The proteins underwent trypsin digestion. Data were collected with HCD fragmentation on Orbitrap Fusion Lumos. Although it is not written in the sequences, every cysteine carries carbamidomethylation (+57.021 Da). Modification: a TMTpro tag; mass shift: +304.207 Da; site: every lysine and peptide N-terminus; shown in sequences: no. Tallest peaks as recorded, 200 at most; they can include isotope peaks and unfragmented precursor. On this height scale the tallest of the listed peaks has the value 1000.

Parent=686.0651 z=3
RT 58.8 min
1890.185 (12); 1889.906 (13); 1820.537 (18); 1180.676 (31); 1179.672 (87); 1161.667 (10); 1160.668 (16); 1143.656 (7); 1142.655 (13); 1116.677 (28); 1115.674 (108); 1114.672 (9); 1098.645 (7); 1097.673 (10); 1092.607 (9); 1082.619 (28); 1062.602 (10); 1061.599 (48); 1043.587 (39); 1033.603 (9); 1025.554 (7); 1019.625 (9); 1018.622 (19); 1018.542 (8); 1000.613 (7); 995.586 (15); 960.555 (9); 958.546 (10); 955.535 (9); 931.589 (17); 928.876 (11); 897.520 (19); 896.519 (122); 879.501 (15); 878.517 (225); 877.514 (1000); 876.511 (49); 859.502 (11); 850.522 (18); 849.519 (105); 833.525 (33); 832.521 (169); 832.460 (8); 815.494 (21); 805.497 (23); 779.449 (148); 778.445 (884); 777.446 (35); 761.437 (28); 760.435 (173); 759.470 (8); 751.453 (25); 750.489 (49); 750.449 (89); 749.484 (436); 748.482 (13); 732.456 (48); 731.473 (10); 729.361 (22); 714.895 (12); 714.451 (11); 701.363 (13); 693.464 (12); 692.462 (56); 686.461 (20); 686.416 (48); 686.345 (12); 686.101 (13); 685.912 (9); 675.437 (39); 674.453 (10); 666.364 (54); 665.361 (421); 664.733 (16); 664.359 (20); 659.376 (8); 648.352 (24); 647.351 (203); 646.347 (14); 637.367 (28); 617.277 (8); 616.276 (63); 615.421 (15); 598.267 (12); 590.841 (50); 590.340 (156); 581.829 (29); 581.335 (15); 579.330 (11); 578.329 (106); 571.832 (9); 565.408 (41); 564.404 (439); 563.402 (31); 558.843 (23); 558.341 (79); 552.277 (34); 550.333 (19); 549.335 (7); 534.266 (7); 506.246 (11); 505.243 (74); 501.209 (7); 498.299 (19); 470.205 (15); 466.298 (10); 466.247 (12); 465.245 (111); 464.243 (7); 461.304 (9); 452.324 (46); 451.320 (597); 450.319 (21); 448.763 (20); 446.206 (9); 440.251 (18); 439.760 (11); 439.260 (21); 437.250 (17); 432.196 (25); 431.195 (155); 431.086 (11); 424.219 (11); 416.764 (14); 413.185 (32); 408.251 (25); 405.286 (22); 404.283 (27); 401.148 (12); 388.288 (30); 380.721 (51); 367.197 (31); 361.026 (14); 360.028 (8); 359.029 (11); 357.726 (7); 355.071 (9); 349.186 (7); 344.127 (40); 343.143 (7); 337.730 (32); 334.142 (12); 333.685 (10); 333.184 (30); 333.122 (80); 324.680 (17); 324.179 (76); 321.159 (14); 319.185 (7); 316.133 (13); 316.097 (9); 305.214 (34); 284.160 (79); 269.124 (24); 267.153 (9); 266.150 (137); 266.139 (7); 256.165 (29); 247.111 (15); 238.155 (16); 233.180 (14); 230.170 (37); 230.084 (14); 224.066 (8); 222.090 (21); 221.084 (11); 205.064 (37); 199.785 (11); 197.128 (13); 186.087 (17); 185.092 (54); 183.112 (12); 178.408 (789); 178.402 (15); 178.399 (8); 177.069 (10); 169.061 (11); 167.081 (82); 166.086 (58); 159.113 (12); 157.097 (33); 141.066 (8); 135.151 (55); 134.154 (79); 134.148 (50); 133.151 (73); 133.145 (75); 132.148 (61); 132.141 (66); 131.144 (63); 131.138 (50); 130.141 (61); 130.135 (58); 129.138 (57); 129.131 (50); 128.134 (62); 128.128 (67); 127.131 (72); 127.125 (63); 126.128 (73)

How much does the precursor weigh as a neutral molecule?
Taking the proton mass 1.00728 off the m/z and then multiplying by 3 gives 2055.173 Da.

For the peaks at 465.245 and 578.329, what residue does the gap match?
A residue mass of 113.084, that of leucine or isoleucine (L/I), matches the observed gap of 113.084.

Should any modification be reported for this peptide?
The answer is yes: oxidation on M9.

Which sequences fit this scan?
CLSLVPSVM(ox)GQLK
Probability: 0.99

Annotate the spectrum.
126.128 (reporter) | 127.125 (reporter) | 127.131 (reporter) | 128.128 (reporter) | 128.134 (reporter) | 129.131 (reporter) | 129.138 (reporter) | 130.135 (reporter) | 130.141 (reporter) | 131.138 (reporter) | 131.144 (reporter) | 132.141 (reporter) | 132.148 (reporter) | 133.145 (reporter) | 133.151 (reporter) | 134.148 (reporter) | 134.154 (reporter) | 135.151 (reporter) | 157.097 (internal PS-CO) | 167.081 (internal PS-H2O) | 177.069 (internal M(ox)G-CO) | 185.092 (internal PS) | 186.087 (internal GQ) | 197.128 (internal VP) | 205.064 (internal M(ox)G) | 247.111 (internal VM(ox)) | 266.150 (internal VPS-H2O) | 267.153 (internal VPS-H2O isotope) | 284.160 (internal VPS) | 305.214 (intact tag) | 316.133 (internal SVM(ox)-H2O) | 333.122 (internal M(ox)GQ) | 334.142 (internal SVM(ox)) | 416.764 (y_5-CH4SO^2+) | 431.195 (internal PSVM(ox)) | 432.196 (internal PSVM(ox) isotope) | 437.250 (a_1) | 440.251 (y_5-NH3^2+) | 446.206 (internal M(ox)GQL) | 448.763 (y_5^2+) | 451.320 (y_1) | 452.324 (y_1 isotope) | 465.245 (b_1) | 466.247 (b_1 isotope) | 466.298 (y_6-CH4SO^2+) | 498.299 (y_6^2+) | 550.333 (a_2) | 558.341 (y_8-CH4SO^2+) | 558.843 (y_8-CH4SO^2+ isotope) | 564.404 (y_2) | 565.408 (y_2 isotope) | 578.329 (b_2) | 579.330 (b_2 isotope) | 581.335 (y_8-H2O^2+) | 581.829 (y_8-NH3^2+) | 590.340 (y_8^2+) | 590.841 (y_8^2+ isotope) | 616.276 (internal PSVM(ox)GQ) | 617.277 (internal PSVM(ox)GQ isotope) | 637.367 (a_3) | 647.351 (b_3-H2O) | 648.352 (b_3-H2O isotope) | 664.733 (p-CH4SO^3+) | 665.361 (b_3) | 666.364 (b_3 isotope) | 674.453 (y_3-H2O) | 675.437 (y_3-NH3) | 692.462 (y_3) | 693.464 (y_3 isotope) | 731.473 (y_4-H2O) | 732.456 (y_4-NH3) | 749.484 (y_4) | 750.449 (a_4) | 750.489 (y_4 isotope) | 751.453 (a_4 isotope) | 760.435 (b_4-H2O) | 761.437 (b_4-H2O isotope) | 778.445 (b_4) | 779.449 (b_4 isotope) | 832.521 (y_5-CH4SO) | 833.525 (y_5-CH4SO isotope) | 849.519 (a_5) | 850.522 (a_5 isotope) | 859.502 (b_5-H2O) | 877.514 (b_5) | 878.517 (b_5 isotope) | 879.501 (y_5-NH3) | 896.519 (y_5) | 897.520 (y_5 isotope) | 931.589 (y_6-CH4SO) | 995.586 (y_6) | 1018.622 (y_7-CH4SO) | 1019.625 (y_7-CH4SO isotope) | 1033.603 (a_7) | 1043.587 (b_7-H2O) | 1061.599 (b_7) | 1062.602 (b_7 isotope) | 1082.619 (y_7) | 1115.674 (y_8-CH4SO) | 1116.677 (y_8-CH4SO isotope) | 1142.655 (b_8-H2O) | 1143.656 (b_8-H2O isotope) | 1160.668 (b_8) | 1161.667 (b_8 isotope) | 1179.672 (y_8) | 1180.676 (y_8 isotope)